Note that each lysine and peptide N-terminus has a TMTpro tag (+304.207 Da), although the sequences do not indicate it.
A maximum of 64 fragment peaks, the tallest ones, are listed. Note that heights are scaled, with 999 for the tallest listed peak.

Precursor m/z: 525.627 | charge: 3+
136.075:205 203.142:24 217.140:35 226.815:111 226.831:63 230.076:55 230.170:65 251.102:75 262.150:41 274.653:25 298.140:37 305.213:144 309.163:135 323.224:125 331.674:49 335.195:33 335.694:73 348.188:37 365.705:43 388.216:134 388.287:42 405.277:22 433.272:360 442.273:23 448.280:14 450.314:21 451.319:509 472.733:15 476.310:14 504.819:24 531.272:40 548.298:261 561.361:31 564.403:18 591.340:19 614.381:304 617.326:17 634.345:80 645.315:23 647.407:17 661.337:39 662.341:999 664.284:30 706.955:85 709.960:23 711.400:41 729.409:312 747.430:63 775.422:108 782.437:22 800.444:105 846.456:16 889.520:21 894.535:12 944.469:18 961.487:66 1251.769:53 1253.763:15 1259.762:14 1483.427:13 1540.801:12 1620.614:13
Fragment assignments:
136.075 Y immonium
230.076 int. DN
305.213 intact tag
405.277 a(1)
433.272 b(1)
451.319 y(1)
531.272 b(2)-NH3
548.298 b(2)
614.381 y(2)
634.345 a(3)
645.315 b(3)-NH3
662.341 b(3)
711.400 y(3)-H2O
729.409 y(3)
747.430 a(4)
775.422 b(4)
782.437 y(4)-H2O
800.444 y(4)
846.456 b(5)
944.469 b(6)-NH3
961.487 b(6)
Possible identities:
* QDNLADYK (prob. 99%)
Mods: only the fixed ones
Elemental formula: C57[13C]14H113N13[15N]4O22
Theoretical neutral mass: 1573.8597 Da
Matched intensity: 69%
Source protein: Outer membrane protein beta-barrel domain-containing protein (Bd3894, Q6MGN0)
Taxon: Bdellovibrio bacteriovorus
Observed mass: 1573.859 Da
Residues whose order the peaks leave open: none

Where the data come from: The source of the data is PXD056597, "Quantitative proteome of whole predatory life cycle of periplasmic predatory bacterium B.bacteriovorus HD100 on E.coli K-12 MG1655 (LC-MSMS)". Sample source (organism): Bdellovibrio bacteriovorus HD100. The proteins underwent trypsin digestion. These spectra were measured on Orbitrap Fusion Lumos.